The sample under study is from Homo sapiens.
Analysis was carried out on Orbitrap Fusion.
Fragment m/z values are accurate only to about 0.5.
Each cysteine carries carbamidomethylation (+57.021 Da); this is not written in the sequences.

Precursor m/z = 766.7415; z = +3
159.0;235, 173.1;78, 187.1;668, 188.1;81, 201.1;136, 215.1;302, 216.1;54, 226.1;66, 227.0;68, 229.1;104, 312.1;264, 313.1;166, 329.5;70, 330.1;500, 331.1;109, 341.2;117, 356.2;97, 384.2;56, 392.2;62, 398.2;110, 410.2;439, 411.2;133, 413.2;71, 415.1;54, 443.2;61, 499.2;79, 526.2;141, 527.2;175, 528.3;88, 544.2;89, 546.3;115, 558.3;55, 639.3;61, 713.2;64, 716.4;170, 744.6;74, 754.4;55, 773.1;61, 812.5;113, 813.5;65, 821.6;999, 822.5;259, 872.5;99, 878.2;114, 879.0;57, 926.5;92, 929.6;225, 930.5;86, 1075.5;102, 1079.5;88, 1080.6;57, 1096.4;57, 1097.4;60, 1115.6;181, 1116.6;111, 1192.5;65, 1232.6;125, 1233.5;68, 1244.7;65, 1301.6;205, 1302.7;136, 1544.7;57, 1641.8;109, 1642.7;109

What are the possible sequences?
DVDLTLPGWGEWGGVGLK[Label:13C(6)15N(2)]PSAK[Label:13C(6)15N(2)] (secure, 99%)

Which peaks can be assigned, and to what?
159.0 immonium W, 187.1 a2, 215.1 b2, 226.1 y2, 312.1 b3-H2O, 313.1 y3, 330.1 b3, 392.2 y4-H2O, 410.2 y4, 411.2 y4 isotope, 443.2 b4, 499.2 b9 2+, 526.2 b5-H2O, 544.2 b5, 546.3 y5, 558.3 y11 2+, 639.3 b6-H2O, 716.4 y7, 744.6 y14 2+, 754.4 b7, 773.1 y15 2+, 812.5 y16-H2O 2+, 821.6 y16 2+, 872.5 y9, 878.2 y17 2+, 929.6 y10, 930.5 y10 isotope, 1115.6 y11, 1116.6 y11 isotope, 1244.7 y12, 1301.6 y13, 1302.7 y13 isotope, 1544.7 y15, 1641.8 y16, 1642.7 y16 isotope

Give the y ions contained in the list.
y2, y3, y4, y5, y7, y9, y10, y11, y12, y13, y14, y15, y16 and y17.

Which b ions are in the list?
b2, b3, b4, b5, b7 and b9.

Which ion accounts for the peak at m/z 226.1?
The peak at m/z 226.1 is assigned to y2, which represents the last 2 residues (AK), charge 1+.

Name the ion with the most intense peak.
m/z 821.6: y16 2+, the last 16 residues (PGWGEWGGVGLKPSAK), charge 2+.